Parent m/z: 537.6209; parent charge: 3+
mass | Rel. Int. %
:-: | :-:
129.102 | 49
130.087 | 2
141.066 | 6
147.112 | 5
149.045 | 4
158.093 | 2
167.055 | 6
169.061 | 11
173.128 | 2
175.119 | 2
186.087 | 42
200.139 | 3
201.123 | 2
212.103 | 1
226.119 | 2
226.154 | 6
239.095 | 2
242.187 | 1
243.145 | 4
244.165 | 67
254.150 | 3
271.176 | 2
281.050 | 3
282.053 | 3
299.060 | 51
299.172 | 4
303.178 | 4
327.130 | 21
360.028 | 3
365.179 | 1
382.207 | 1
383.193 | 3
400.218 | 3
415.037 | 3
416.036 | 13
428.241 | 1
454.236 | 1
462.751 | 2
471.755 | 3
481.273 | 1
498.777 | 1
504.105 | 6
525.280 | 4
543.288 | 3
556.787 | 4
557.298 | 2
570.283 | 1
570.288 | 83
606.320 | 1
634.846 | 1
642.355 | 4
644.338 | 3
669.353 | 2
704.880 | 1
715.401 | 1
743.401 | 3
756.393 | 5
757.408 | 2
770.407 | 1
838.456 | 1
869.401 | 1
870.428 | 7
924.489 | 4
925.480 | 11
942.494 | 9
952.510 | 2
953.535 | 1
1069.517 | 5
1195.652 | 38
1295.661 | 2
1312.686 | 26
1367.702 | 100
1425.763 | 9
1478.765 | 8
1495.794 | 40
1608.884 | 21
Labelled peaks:
m/z 129.102: y1-18
m/z 130.087: y1-17
m/z 147.112: y1
m/z 158.093: a2
m/z 169.061: b2-17
m/z 173.128: internal-TV-28
m/z 186.087: b2
m/z 201.123: internal-TV
m/z 212.103: internal-PN
m/z 226.154: y2-18
m/z 243.145: internal-NK
m/z 244.165: y2
m/z 271.176: a3
m/z 299.172: b3
m/z 327.130: internal-PND
m/z 382.207: b4-18
m/z 383.193: b4-17
m/z 400.218: b4
m/z 428.241: b8(2+)
m/z 462.751: b9-18(2+)
m/z 471.755: b9(2+)
m/z 481.273: b5-18
m/z 556.787: y10(2+)
m/z 570.288: y5
m/z 606.320: y11(2+)
m/z 669.353: y6
m/z 704.880: y13-17(2+)
m/z 756.393: y7
m/z 770.407: y14(2+)
m/z 838.456: b8-17
m/z 870.428: y8
m/z 924.489: b9-18
m/z 925.480: b9-17
m/z 942.494: b9
m/z 1295.661: y12-17
m/z 1312.686: y12
m/z 1367.702: b13
m/z 1425.763: y13
Interpretation: ANITVNKNSVPNDPK (0.99)
Modifications: none
Theoretical neutral mass: 1609.8424 Da
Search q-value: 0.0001
Source protein: Serine hydroxymethyltransferase (glyA, Q8XA55)
Protein positions: 340-354
Organism: Escherichia coli

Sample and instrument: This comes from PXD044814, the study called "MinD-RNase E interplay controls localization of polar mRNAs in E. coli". Sample species: Escherichia coli. Sample details: strain: chi1488 (minicell-producing); material: minicells (cell poles); extract: anti-GFP pull-down of MS2-GFP-bound RNA, on-bead tryptic digest. Proteins were subjected to digestion with trypsin. Instrument | Q Exactive Plus. Note that fragments of known charge are reported as if singly charged.